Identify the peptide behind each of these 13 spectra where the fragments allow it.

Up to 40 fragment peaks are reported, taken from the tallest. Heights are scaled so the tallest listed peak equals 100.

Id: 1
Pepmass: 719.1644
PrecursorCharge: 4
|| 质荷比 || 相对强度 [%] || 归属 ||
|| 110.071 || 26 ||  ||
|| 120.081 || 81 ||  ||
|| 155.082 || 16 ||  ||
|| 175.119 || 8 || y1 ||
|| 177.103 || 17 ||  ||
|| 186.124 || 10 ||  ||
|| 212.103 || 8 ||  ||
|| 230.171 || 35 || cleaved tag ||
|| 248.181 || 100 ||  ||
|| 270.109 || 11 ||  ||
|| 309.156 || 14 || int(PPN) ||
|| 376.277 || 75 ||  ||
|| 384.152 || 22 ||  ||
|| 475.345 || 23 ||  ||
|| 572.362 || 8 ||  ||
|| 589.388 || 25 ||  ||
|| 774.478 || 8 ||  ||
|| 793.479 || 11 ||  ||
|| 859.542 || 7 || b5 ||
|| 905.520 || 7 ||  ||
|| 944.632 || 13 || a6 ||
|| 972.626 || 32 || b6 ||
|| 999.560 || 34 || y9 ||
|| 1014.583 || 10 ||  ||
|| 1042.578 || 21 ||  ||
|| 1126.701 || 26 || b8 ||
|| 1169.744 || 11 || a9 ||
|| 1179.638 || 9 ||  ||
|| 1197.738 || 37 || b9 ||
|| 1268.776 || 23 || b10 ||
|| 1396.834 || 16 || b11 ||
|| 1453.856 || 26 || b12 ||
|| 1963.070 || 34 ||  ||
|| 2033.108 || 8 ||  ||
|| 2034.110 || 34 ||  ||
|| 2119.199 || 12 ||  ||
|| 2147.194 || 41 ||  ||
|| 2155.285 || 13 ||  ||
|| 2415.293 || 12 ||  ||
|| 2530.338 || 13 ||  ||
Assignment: [TMT6plex]-SK[TMT6plex]AGGLPGAAQGPPNLPGQTTIQVR
Assignment confidence: 90%
Alternatives: none close
Modified residues: a TMT 6/10/11-plex tag on the N-terminus and a TMT 6/10/11-plex tag on K2
Measured neutral mass: 2872.628 Da

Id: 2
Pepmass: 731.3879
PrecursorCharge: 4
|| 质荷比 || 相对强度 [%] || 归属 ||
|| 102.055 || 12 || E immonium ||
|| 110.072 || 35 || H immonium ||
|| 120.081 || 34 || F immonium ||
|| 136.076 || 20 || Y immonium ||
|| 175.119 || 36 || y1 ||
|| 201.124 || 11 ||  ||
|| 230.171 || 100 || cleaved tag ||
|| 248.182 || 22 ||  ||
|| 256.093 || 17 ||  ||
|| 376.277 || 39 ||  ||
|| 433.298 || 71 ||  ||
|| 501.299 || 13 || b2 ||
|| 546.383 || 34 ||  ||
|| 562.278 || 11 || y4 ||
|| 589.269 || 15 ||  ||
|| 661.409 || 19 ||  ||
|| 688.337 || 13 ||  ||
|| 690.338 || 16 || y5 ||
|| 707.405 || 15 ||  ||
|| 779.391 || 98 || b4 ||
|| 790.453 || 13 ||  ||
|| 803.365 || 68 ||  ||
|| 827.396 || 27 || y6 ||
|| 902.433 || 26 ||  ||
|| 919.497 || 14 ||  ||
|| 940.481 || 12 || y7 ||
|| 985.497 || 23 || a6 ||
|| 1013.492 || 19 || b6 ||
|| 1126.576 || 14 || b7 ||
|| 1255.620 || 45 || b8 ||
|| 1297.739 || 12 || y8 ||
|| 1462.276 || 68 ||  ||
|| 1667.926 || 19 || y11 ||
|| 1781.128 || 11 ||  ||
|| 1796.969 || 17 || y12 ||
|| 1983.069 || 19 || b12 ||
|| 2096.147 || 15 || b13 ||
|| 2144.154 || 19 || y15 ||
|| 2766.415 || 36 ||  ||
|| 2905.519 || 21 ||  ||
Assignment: [TMT6plex]-DRYDSFIELQEK[TMT6plex]LHQNIC[Carbamidomethyl]R
Assignment confidence: 99%
Alternatives: none close
Modified residues: a TMT 6/10/11-plex tag on the N-terminus, a TMT 6/10/11-plex tag on K12 and carbamidomethylation on C18
Measured neutral mass: 2921.522 Da

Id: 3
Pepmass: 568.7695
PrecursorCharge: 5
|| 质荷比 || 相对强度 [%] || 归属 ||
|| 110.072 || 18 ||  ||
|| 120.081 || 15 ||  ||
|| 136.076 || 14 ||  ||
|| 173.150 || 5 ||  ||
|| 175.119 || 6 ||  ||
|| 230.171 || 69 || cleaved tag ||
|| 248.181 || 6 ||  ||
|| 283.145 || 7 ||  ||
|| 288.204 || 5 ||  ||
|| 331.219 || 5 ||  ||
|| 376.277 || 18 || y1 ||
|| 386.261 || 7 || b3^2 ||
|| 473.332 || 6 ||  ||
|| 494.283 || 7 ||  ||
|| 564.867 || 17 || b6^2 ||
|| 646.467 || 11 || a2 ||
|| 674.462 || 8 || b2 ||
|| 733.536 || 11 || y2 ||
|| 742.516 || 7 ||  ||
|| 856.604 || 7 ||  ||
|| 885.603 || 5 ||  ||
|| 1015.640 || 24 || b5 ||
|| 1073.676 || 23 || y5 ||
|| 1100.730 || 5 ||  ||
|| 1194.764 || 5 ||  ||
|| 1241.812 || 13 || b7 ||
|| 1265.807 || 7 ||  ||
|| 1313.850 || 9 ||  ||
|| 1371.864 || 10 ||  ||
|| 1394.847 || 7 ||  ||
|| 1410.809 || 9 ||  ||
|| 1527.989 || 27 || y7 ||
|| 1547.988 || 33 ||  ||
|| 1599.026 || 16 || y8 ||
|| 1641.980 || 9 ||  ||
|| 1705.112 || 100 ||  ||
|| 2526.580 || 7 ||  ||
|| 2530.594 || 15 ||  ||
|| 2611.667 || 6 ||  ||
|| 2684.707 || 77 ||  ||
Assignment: [TMT6plex]-SK[TMT6plex]PLMLIAPK[TMT6plex]PQDK[TMT6plex]K[TMT6plex]
Assignment confidence: 99%
Alternatives: none close
Modified residues: a TMT 6/10/11-plex tag on the N-terminus, a TMT 6/10/11-plex tag on K2, a TMT 6/10/11-plex tag on K10, a TMT 6/10/11-plex tag on K14 and a TMT 6/10/11-plex tag on K15
Measured neutral mass: 2838.811 Da

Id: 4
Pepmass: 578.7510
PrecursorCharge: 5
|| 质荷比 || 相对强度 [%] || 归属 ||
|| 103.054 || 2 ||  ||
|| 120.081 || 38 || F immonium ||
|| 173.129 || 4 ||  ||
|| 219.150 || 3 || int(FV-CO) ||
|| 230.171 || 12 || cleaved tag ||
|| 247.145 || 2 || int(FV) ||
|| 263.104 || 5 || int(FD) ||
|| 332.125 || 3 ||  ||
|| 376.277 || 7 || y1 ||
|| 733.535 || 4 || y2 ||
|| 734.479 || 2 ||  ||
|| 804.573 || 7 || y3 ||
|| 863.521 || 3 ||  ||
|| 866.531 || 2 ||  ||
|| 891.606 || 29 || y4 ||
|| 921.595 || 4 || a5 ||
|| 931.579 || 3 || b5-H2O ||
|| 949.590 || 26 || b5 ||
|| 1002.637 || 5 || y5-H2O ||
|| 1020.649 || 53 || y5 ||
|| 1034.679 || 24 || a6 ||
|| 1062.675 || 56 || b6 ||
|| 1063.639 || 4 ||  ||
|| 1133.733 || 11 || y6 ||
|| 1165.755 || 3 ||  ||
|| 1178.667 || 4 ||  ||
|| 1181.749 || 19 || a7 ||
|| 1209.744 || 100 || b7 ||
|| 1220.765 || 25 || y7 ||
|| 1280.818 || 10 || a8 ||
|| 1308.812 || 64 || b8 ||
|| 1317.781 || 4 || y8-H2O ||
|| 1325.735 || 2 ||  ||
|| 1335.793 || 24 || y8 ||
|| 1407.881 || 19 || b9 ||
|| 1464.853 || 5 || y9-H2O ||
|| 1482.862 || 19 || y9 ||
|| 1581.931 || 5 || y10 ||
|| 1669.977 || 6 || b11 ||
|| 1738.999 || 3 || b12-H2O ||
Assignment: [TMT6plex]-AFK[TMT6plex]GSIFVVFDSIESAK[TMT6plex]K[TMT6plex]
Assignment confidence: 99%
Alternatives: none close
Modified residues: a TMT 6/10/11-plex tag on the N-terminus, a TMT 6/10/11-plex tag on K3, a TMT 6/10/11-plex tag on K17 and a TMT 6/10/11-plex tag on K18
Measured neutral mass: 2888.719 Da

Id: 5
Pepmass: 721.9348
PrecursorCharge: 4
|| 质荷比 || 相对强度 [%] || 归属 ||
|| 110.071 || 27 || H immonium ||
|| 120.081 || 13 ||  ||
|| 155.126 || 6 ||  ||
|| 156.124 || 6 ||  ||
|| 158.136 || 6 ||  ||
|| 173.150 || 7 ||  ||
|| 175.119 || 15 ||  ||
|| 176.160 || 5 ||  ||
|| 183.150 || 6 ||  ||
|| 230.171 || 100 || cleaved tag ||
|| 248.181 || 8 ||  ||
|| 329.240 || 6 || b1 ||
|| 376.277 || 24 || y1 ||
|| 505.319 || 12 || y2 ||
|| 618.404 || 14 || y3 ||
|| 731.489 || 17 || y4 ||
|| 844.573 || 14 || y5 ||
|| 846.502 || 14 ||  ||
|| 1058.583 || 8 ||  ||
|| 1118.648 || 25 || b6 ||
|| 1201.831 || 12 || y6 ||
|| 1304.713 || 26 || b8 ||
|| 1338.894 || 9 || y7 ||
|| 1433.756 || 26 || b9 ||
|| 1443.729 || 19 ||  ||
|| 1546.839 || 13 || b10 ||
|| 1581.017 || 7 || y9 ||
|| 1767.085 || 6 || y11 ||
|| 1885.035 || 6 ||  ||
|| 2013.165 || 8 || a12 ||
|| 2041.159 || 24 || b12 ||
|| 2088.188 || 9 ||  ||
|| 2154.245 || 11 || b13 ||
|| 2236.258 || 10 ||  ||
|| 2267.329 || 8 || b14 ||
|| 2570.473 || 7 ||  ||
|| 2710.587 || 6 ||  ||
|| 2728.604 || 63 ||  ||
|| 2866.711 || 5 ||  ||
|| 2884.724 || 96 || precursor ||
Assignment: [TMT6plex]-VK[TMT6plex]TSEDADELHK[TMT6plex]ILLEK[TMT6plex]
Assignment confidence: 99%
Alternatives: none close
Modified residues: a TMT 6/10/11-plex tag on the N-terminus, a TMT 6/10/11-plex tag on K2, a TMT 6/10/11-plex tag on K12 and a TMT 6/10/11-plex tag on K17
Measured neutral mass: 2883.710 Da

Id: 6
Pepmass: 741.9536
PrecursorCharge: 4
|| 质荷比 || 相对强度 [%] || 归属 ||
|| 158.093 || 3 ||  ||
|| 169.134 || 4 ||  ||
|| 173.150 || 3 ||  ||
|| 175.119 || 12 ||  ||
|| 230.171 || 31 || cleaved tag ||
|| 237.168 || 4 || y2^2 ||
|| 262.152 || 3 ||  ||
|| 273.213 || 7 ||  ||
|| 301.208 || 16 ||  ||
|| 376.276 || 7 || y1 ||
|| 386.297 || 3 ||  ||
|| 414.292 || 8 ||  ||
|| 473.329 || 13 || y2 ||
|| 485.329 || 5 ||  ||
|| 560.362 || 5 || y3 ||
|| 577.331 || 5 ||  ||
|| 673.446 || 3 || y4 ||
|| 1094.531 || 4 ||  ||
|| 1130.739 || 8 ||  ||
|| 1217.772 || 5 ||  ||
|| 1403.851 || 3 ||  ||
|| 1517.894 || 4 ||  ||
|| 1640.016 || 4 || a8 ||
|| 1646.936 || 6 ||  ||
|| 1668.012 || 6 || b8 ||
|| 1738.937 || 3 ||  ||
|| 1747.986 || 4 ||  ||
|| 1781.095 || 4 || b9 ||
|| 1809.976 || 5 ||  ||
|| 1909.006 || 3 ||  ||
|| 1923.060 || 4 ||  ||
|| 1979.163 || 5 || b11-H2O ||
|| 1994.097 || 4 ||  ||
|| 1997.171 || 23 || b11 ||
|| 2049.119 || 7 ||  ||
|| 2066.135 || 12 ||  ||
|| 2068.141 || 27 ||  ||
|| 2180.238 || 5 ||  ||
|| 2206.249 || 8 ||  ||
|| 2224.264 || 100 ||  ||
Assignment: [TMT6plex]-VK[TMT6plex]K[TMT6plex]YEQGFITDPVVLSPK[TMT6plex]
Assignment confidence: 90%
Alternatives: none close
Modified residues: a TMT 6/10/11-plex tag on the N-terminus, a TMT 6/10/11-plex tag on K2, a TMT 6/10/11-plex tag on K3 and a TMT 6/10/11-plex tag on K18
Measured neutral mass: 2963.785 Da

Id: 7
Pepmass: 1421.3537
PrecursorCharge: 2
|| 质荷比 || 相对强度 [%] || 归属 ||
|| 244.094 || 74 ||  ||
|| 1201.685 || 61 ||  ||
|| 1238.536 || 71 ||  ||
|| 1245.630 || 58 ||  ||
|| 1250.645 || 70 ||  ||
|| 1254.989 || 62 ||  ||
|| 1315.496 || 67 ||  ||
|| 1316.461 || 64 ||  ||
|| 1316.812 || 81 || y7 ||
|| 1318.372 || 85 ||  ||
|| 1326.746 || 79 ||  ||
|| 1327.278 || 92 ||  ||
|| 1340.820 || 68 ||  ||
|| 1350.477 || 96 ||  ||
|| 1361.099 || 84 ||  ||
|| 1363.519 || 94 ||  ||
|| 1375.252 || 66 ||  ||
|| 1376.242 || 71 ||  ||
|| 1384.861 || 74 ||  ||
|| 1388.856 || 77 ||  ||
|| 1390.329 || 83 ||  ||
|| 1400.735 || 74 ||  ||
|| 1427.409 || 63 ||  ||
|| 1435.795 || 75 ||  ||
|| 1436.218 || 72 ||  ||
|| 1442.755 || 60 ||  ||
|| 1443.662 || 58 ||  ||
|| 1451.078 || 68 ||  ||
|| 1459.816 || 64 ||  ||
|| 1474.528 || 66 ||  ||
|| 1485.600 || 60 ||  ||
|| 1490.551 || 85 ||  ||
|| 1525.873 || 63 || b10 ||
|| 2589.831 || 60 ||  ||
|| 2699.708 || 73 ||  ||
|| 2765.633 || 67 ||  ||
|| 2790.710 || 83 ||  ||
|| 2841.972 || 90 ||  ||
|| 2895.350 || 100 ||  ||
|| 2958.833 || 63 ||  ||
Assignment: [TMT6plex]-ALK[TMT6plex]SSQAFFSK[TMT6plex]LQDQVK[TMT6plex]
Assignment confidence: 60%
Alternatives: [TMT6plex]-DIIK[TMT6plex]GNLDGISK[TMT6plex]PASNSRIR [5%]
Measured neutral mass: 2840.693 Da

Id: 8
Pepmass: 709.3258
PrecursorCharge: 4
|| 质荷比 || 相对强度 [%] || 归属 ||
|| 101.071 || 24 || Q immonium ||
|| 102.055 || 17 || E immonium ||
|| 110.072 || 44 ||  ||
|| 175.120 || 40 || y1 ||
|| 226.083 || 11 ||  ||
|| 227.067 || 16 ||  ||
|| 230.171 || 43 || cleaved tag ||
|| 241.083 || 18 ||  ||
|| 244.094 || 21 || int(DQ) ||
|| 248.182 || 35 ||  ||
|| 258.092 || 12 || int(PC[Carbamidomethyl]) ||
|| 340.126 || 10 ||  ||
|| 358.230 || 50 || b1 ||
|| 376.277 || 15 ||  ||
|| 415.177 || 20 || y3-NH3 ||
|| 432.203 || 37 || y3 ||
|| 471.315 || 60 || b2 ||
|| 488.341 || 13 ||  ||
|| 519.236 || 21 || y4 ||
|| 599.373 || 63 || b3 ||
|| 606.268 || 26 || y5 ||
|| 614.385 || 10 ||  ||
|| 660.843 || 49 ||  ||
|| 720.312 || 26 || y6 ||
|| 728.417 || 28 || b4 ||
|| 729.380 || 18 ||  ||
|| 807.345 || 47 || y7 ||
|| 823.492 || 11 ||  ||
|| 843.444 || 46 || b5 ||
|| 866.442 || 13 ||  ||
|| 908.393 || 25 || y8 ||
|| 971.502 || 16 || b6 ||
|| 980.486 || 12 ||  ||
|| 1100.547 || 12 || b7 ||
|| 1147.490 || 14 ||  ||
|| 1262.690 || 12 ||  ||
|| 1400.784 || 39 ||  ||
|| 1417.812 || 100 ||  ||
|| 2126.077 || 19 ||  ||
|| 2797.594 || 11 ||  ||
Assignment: [TMT6plex]-QLQEDQENNLQDNQTSNSSPC[Carbamidomethyl]R
Assignment confidence: 99%
Alternatives: none close
Modified residues: a TMT 6/10/11-plex tag on the N-terminus and carbamidomethylation on C21
Measured neutral mass: 2833.274 Da

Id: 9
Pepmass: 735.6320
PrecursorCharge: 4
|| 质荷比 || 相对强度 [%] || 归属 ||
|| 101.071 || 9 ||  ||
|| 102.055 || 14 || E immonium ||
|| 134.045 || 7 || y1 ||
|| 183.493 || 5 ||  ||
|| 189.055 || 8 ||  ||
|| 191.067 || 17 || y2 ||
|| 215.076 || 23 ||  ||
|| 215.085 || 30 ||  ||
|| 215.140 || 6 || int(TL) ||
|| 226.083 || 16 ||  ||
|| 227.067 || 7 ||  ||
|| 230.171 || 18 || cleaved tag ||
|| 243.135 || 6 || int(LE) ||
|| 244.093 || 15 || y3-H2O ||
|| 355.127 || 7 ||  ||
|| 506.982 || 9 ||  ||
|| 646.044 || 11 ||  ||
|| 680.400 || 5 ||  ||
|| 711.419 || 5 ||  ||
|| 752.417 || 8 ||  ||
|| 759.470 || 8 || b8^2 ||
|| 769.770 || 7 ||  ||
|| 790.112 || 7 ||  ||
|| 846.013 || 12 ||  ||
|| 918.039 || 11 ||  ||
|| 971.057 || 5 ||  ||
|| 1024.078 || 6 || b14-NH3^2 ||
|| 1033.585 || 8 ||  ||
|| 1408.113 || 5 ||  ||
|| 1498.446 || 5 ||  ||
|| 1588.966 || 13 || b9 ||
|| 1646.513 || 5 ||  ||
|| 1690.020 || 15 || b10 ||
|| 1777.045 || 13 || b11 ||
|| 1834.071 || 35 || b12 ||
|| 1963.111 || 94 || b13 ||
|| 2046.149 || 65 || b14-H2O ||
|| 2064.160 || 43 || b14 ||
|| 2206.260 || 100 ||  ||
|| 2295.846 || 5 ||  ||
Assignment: [TMT6plex]-K[TMT6plex]ASK[TMT6plex]TAENATSGETLEENEAGD
Assignment confidence: 90%
Alternatives: none close
Modified residues: a TMT 6/10/11-plex tag on the N-terminus, a TMT 6/10/11-plex tag on K1 and a TMT 6/10/11-plex tag on K4
Measured neutral mass: 2938.499 Da

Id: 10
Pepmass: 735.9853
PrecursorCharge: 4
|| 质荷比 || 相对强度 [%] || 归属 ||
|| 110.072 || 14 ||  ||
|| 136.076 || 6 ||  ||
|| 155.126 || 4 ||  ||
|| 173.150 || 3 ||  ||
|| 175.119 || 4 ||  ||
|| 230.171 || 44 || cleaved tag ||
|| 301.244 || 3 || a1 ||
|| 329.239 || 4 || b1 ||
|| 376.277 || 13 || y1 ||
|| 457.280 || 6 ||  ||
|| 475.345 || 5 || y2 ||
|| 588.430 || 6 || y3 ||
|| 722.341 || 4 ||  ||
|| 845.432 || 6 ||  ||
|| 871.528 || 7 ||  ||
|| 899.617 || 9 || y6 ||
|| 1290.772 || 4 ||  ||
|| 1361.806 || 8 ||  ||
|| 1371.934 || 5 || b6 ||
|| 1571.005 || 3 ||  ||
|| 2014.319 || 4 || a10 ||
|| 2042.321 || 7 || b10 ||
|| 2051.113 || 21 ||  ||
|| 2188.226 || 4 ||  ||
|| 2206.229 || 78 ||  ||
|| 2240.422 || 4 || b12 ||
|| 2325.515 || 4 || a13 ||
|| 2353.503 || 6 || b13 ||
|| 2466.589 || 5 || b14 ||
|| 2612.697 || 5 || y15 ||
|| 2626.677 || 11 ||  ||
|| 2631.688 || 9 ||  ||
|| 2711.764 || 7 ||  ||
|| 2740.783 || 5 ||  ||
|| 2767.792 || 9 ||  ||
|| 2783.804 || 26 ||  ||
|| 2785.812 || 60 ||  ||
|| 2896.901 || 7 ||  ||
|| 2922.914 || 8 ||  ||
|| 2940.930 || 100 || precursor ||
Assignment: [TMT6plex]-VLNK[TMT6plex]K[TMT6plex]TPESK[TMT6plex]PTILVK[TMT6plex]
Assignment confidence: 90%
Alternatives: none close
Modified residues: a TMT 6/10/11-plex tag on the N-terminus, a TMT 6/10/11-plex tag on K4, a TMT 6/10/11-plex tag on K5, a TMT 6/10/11-plex tag on K10 and a TMT 6/10/11-plex tag on K16
Measured neutral mass: 2939.912 Da

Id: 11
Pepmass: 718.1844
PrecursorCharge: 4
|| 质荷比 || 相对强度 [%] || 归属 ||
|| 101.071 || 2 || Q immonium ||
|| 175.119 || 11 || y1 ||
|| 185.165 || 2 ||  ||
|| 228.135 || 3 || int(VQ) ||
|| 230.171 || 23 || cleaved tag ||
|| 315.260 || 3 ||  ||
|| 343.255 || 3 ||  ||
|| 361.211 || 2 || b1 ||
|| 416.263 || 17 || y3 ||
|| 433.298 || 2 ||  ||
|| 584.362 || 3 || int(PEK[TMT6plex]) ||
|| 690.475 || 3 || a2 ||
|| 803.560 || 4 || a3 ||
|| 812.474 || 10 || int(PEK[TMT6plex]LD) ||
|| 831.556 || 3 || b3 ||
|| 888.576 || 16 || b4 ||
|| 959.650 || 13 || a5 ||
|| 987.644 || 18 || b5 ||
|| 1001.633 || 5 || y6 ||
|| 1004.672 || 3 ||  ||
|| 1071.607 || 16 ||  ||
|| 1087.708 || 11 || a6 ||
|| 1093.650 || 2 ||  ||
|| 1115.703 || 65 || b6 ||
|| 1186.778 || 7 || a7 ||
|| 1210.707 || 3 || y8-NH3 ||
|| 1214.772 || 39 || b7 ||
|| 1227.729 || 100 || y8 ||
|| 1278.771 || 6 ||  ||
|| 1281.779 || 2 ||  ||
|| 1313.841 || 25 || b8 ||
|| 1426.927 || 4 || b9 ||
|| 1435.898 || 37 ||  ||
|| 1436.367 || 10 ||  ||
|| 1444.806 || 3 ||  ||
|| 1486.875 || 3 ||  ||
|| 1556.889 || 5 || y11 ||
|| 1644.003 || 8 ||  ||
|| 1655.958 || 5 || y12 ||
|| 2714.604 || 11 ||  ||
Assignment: [TMT6plex]-MK[TMT6plex]LGVQVVITDPEK[TMT6plex]LDQIR
Assignment confidence: 99%
Alternatives: none close
Modified residues: a TMT 6/10/11-plex tag on the N-terminus, a TMT 6/10/11-plex tag on K2 and a TMT 6/10/11-plex tag on K14
Measured neutral mass: 2868.708 Da

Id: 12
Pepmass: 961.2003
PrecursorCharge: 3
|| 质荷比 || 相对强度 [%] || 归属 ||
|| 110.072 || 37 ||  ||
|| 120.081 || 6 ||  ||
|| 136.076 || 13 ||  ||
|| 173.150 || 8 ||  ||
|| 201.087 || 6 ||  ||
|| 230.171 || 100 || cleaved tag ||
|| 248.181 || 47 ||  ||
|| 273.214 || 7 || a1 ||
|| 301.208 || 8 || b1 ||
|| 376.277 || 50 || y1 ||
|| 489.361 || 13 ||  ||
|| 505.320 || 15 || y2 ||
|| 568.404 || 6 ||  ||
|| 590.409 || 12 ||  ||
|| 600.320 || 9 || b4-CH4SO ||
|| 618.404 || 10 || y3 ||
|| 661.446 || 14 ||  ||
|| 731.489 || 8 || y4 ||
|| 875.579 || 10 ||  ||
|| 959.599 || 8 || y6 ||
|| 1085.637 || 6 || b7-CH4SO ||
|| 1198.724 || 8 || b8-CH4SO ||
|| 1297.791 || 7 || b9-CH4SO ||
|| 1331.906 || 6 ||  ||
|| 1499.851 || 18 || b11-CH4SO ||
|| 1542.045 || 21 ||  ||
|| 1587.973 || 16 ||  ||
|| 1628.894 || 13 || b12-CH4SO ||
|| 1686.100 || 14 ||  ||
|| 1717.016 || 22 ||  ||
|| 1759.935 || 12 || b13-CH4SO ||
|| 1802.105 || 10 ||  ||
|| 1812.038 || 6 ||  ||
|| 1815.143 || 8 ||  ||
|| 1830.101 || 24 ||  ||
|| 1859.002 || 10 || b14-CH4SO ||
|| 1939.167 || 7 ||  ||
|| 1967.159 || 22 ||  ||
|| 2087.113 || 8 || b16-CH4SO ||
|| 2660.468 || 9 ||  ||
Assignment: [TMT6plex]-ATM[Oxidation]DAGK[TMT6plex]LVSDEMVVELIEK[TMT6plex]
Assignment confidence: 55%
Alternatives: [TMT6plex]-ATMDAGK[TMT6plex]LVSDEM[Oxidation]VVELIEK[TMT6plex] [35%]
Measured neutral mass: 2880.579 Da

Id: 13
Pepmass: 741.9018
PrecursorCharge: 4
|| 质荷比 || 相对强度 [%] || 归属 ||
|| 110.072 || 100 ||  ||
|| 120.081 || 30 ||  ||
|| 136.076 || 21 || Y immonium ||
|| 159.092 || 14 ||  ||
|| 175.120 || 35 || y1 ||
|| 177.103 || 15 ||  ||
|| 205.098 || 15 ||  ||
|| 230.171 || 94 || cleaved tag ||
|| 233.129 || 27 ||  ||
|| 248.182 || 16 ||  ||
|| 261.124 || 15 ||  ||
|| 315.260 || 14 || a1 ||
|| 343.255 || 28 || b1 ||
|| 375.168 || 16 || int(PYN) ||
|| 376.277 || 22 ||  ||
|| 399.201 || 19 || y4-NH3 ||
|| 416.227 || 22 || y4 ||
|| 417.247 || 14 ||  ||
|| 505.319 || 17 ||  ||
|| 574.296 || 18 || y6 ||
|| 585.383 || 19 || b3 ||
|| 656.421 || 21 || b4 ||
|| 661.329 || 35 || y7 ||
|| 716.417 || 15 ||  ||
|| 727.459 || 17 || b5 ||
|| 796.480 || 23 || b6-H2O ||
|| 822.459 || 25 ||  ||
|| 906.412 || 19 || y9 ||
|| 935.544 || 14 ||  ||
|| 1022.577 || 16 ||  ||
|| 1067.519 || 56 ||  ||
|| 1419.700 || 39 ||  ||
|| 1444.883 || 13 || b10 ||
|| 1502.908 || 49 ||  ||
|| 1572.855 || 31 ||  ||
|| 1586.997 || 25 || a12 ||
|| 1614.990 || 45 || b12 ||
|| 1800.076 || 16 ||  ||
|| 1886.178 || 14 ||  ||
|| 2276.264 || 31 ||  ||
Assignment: [TMT6plex]-LLEAASVSSK[TMT6plex]GLPSPYNMSSAPGSR
Assignment confidence: 90%
Alternatives: none close
Modified residues: a TMT 6/10/11-plex tag on the N-terminus and a TMT 6/10/11-plex tag on K10
Measured neutral mass: 2963.578 Da

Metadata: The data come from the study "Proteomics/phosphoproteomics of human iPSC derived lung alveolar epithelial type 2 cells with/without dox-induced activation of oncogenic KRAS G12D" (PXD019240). The biological material was derived from Homo sapiens. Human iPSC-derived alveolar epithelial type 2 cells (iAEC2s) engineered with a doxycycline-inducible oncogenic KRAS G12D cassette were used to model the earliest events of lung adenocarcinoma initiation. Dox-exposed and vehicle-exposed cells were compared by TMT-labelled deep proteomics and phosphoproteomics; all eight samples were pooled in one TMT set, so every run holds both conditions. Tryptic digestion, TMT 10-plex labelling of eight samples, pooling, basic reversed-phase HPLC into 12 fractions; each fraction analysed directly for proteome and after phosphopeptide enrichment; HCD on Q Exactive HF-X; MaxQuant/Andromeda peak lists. Protein cleavage by trypsin. Data were collected on Q Exactive HF-X. Multiply charged fragments may be listed at their singly charged m/z, since the data were charge-deconvoluted.